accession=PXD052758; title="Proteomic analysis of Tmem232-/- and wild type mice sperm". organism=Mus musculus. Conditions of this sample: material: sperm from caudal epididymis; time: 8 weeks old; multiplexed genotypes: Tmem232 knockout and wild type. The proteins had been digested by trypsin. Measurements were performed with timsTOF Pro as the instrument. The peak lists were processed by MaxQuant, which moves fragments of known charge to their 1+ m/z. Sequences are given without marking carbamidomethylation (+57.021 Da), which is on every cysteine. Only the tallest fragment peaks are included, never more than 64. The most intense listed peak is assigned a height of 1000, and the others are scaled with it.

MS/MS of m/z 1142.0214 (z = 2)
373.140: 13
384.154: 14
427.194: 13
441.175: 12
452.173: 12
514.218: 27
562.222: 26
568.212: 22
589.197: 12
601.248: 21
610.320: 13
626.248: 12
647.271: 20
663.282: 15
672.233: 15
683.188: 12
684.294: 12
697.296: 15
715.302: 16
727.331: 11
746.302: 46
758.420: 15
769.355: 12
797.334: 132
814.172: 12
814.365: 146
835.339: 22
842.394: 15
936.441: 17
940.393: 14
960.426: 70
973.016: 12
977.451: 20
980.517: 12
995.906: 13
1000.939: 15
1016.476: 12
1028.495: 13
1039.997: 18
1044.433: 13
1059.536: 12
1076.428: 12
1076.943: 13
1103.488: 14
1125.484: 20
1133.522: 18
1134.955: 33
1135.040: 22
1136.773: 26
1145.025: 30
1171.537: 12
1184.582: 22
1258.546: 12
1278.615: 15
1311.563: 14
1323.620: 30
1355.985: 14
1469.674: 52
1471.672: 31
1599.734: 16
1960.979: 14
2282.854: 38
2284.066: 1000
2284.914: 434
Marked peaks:
663.282 y6
960.426 y9 +PAE
1469.674 y14
514.218 b5
601.248 b6 +S
715.302 b7 +N
814.365 b8 +V
1323.620 b13
697.296 b7-H2O
797.334 b8-NH3
1133.522 precursor-NH3++
Top candidate: DNLGNSNVPDSPIPAECEAAGR
Certainty: good
Theoretical neutral mass: 2282.0233 Da; Intensity explained: 19%; Bonds covered: 6 of 21; Taxon: Mus musculus; Neutral mass: 2282.028 Da; Stretches of unproven order: D1-N5, P9-I13, P14-E16, C17-R22